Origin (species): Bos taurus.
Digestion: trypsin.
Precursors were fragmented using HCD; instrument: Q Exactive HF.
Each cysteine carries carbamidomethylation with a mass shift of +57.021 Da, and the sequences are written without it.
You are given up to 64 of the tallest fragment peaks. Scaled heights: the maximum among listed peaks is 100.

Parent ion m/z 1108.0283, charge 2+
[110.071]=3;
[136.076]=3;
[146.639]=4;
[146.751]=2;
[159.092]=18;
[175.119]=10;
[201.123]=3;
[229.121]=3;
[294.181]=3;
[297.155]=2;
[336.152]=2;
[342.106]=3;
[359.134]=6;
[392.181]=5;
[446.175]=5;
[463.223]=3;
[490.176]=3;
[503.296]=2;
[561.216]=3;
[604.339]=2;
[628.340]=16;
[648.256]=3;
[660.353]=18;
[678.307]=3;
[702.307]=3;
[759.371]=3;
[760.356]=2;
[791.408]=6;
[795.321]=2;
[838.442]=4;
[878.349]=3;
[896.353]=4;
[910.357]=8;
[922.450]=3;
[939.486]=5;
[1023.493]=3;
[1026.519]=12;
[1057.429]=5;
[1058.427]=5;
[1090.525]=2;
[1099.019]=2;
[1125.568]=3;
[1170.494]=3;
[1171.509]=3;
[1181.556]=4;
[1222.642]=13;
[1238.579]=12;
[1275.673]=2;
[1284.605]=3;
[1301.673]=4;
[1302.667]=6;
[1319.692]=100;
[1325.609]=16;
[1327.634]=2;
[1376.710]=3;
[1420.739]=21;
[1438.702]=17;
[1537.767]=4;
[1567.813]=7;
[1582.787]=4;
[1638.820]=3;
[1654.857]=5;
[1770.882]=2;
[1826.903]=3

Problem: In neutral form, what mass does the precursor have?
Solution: (m/z − 1.00728) × 2 = 2214.042 Da.

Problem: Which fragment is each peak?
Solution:
175.12 → y1
503.30 → y5
604.34 → y6
838.44 → y8
939.49 → y9
1026.52 → y10
1125.57 → y11
1222.64 → y12
1319.69 → y13
660.35 → y13²⁺
1420.74 → y14
1567.81 → y15
1654.86 → y16
1826.90 → y18
561.22 → b5
648.26 → b6
795.32 → b7
896.35 → b8
922.45 → y9-NH3
1301.67 → y13-H2O
1302.67 → y13-NH3
878.35 → b8-H2O
1171.51 → b11-H2O
1099.02 → prec-H2O²⁺
294.18 → int(PPV)
336.15 → int(SFT)
359.13 → int(WGD)
490.18 → int(MWGD)
159.09 → imm W

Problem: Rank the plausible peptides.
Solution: AMWGDSFTPPVSTSFTTGGLR (prob. 0.99)

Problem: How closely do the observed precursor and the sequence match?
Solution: From the calculated m/z, 1108.0281, an error of +0.2 ppm follows.

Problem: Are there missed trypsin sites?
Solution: None present.